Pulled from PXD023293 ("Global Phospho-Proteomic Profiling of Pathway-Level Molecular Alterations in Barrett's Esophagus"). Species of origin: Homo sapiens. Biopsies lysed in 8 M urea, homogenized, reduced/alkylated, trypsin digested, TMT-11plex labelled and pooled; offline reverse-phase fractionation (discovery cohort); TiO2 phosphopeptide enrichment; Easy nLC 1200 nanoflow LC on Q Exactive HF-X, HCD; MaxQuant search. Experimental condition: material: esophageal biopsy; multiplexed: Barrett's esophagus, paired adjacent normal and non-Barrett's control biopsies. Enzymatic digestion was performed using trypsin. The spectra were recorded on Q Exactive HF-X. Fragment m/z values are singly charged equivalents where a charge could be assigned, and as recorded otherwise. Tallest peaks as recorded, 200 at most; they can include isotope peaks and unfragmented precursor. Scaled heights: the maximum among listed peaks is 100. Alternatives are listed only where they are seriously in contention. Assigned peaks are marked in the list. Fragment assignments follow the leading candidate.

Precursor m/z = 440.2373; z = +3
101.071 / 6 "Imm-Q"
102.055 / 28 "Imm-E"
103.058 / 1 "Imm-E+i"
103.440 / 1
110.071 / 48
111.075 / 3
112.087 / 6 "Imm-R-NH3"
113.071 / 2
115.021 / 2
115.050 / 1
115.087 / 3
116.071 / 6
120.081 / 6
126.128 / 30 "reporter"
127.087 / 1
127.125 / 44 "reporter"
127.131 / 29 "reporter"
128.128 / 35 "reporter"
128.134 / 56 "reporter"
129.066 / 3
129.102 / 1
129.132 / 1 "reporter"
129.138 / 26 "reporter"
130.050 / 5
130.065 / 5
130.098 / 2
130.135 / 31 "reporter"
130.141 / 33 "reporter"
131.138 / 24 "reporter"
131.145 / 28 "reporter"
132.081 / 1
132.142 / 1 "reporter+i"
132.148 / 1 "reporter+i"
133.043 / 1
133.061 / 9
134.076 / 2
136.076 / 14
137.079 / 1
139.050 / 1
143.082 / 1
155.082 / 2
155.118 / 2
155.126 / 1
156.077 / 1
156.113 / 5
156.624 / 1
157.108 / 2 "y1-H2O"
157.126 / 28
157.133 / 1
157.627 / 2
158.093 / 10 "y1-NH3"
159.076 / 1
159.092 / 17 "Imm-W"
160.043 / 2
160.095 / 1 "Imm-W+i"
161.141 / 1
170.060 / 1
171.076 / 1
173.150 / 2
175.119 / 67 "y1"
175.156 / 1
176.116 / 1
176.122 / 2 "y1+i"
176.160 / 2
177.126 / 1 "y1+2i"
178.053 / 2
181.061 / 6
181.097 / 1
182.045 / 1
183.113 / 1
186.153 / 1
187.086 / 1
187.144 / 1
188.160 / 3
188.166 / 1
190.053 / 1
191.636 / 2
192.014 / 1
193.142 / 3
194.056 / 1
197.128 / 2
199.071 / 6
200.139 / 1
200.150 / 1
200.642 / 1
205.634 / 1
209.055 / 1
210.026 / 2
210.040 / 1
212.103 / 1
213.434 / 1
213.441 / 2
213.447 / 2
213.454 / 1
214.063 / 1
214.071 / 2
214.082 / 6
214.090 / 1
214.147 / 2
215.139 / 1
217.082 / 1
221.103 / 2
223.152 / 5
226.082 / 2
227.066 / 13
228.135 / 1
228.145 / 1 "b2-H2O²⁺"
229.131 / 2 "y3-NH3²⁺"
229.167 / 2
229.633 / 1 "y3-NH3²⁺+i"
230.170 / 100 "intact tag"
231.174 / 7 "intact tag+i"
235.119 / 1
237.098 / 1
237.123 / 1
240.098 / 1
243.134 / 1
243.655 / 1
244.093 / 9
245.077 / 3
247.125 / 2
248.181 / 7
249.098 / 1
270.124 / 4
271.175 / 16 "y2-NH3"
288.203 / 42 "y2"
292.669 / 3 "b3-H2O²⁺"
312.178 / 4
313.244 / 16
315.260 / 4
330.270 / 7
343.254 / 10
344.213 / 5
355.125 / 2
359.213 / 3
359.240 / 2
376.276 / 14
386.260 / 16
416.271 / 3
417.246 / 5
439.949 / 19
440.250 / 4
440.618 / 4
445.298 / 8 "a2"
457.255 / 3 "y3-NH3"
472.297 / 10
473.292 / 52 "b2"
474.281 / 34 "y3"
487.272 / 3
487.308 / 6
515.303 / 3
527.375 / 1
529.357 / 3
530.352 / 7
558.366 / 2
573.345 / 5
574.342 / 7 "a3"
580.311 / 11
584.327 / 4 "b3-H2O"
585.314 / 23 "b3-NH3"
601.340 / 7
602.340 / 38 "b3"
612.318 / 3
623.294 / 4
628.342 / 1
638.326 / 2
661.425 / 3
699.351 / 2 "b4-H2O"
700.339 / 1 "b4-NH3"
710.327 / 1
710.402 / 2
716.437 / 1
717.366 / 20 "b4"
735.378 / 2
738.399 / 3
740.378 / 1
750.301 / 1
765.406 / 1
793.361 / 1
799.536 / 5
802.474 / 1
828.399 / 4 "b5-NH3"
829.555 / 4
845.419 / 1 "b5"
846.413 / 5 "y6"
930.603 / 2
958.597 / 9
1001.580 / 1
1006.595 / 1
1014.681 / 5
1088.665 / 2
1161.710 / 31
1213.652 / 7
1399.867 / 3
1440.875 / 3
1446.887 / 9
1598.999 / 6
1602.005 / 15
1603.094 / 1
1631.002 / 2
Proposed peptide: DK(+229.16)EDQWIR, 0.99
Modifications: a TMT 6/10/11-plex tag on K2 | Precursor mass error: +1.6 ppm | Backbone bonds with an ion: 6 of 7 | From protein: Acireductone dioxygenase (ADI1, Q9BV57) | Organism: Homo sapiens